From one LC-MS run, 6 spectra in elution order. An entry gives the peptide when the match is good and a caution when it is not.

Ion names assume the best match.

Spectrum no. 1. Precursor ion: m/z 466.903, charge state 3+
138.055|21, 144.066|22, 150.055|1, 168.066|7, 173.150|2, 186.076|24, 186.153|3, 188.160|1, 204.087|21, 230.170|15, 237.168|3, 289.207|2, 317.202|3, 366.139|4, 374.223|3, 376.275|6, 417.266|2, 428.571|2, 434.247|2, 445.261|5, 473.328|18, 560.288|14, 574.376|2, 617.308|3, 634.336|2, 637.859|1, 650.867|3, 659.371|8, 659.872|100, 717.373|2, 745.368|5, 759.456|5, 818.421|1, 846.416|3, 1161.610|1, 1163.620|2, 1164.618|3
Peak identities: cleaved tag (230.170), y2 2+ (237.168), a1 (289.207), b1 (317.202), b2 (374.223), y1 (376.275), a3 (417.266), parent-H3PO4 3+ (434.247), b3 (445.261), y2 (473.328), b4 (560.288), b5 (617.308), a6 (717.373), b6 (745.368)
Sequence: [TMT6plex]-SGADGQT[Phospho]PK[TMT6plex]
Certainty: fairly high

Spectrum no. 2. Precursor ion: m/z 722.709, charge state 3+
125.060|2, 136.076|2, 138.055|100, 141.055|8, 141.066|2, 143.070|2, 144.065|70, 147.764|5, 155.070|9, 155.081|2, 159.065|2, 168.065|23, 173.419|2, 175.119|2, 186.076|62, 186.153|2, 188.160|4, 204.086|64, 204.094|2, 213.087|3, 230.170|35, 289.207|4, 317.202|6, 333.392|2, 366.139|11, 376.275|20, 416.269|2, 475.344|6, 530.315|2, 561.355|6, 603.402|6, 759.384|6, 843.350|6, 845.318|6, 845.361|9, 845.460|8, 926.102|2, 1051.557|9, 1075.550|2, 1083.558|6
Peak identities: cleaved tag (230.170), a1 (289.207), b1 (317.202), y1 (376.275), b2 (416.269), y2 (475.344), b3 (530.315), y4 (603.402), b5 (759.384), parent 2+ (1083.558)
Sequence: [TMT6plex]-SVNNDM[Oxidation]IVTDNN[Deamidated]GAVK[TMT6plex]
Certainty: low
Lower-ranked matches: [TMT6plex]-SVNNDM[Oxidation]IVTDN[Deamidated]NGAVK[TMT6plex] [very low]

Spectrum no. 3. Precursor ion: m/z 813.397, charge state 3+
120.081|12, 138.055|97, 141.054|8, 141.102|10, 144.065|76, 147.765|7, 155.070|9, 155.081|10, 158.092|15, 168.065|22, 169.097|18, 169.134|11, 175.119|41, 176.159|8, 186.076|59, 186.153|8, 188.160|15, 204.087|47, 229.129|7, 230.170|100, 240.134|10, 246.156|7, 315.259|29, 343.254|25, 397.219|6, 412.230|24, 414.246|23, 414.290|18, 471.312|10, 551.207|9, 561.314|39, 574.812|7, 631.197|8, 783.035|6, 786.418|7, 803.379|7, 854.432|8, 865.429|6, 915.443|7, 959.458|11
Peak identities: immonium F (120.081), y1-NH3 (158.092), y1 (175.119), y2-NH3 (229.129), cleaved tag (230.170), internal-PAA (240.134), y2 (246.156), a1 (315.259), b1 (343.254), y4-NH3 (397.219), y4 (414.246), b2 (414.290), b3 (471.312), y5 (561.314), y9 (959.458)
Sequence: [TMT6plex]-LAGT[Phospho]ESPVREEPGEDFPAAR as its M+1 isotope
Certainty: low
Lower-ranked matches: [TMT6plex]-LAGTES[Phospho]PVREEPGEDFPAAR as its M+1 isotope [low]
Localization is not certain.

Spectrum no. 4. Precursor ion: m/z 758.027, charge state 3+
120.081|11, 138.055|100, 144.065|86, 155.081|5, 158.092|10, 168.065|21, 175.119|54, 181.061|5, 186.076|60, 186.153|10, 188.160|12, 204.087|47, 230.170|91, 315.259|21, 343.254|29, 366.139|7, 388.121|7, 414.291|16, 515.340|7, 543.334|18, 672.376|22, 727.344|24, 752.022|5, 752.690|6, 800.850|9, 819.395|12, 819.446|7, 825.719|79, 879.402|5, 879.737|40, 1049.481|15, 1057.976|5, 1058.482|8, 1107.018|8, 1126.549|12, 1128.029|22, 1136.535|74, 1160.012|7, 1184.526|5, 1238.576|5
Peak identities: immonium F (120.081), y1-NH3 (158.092), y1 (175.119), cleaved tag (230.170), a1 (315.259), b1 (343.254), b2 (414.291), a3 (515.340), b3 (543.334), b4 (672.376), parent-H2O 3+ (752.022), y15 2+ (800.850), y8 (819.395), b5 (819.446), parent 2+ (1136.535)
Sequence: [TMT6plex]-LAEEFPGQSQDVTGGSQDR, carrying a sodium ion in place of a proton (+21.982 Da) at an undetermined site
Certainty: low

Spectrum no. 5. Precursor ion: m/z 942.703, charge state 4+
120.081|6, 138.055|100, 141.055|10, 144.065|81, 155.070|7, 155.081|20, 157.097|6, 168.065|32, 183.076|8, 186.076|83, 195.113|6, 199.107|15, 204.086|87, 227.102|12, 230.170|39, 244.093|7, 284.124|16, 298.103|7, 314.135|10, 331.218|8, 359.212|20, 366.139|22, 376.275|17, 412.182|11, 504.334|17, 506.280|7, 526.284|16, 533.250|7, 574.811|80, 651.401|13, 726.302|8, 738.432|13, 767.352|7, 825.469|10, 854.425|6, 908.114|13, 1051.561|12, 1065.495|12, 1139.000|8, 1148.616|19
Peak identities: immonium F (120.081), cleaved tag (230.170), internal-PGE (284.124), internal-DPT (314.135), a1 (331.218), b1 (359.212), y1 (376.275), internal-PGEQ (412.182), y2 (504.334), b2 (506.280), y7 2+ (526.284), b7 2+ (533.250), y8 2+ (574.811), y3 (651.401), y4 (738.432), y5 (825.469), y7 (1051.561), b7 (1065.495), y8 (1148.616)
Sequence: [TMT6plex]-EFHH[Oxidation]GPDPTDTAPGEQAQDVASSPPESSFQK[TMT6plex]
Certainty: very low
Lower-ranked matches: [TMT6plex]-EFH[Oxidation]HGPDPTDTAPGEQAQDVASSPPESSFQK[TMT6plex] [very low]; [TMT6plex]-EFHHGP[Oxidation]DPTDTAPGEQAQDVASSPPESSFQK[TMT6plex] [very low]
Localization is not certain.

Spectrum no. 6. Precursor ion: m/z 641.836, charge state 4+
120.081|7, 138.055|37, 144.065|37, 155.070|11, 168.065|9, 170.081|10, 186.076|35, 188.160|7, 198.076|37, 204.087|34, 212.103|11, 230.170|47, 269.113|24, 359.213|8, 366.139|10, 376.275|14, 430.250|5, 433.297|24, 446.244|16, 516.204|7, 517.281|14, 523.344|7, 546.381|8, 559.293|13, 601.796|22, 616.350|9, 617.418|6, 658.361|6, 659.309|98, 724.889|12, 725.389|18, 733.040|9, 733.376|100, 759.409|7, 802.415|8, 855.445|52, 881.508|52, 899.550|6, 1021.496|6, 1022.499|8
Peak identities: cleaved tag (230.170), b1 (359.213), y1 (376.275), b2 (430.250), y2 (433.297), y8-NH3 2+ (517.281), y3 (546.381), b3 (559.293), y4 (617.418), b4 (658.361), b5 (759.409), parent 3+ (855.445), y7 (899.550)
Sequence: [TMT6plex]-EAEVTLEAGGAEQEPGQALGK[TMT6plex] and a sodium ion in place of a proton (+21.982 Da), position not fixed by the fragments
Certainty: low

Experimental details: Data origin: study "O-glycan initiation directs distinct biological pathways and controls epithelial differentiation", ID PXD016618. Source species: Homo sapiens. Sample details: run type: fraction series; strain: HaCaT; material: keratinocyte cell line; extract: Jacalin lectin enriched desialylated O-glycopeptides; method: TMT10plex, Orbitrap Fusion, HCD/ETD; mixed conditions: wild type, GALNT1 knockout, GALNT2 knockout, GALNT3 knockout (three clones each); fraction: high pH fraction 2. Proteolytic enzyme: trypsin.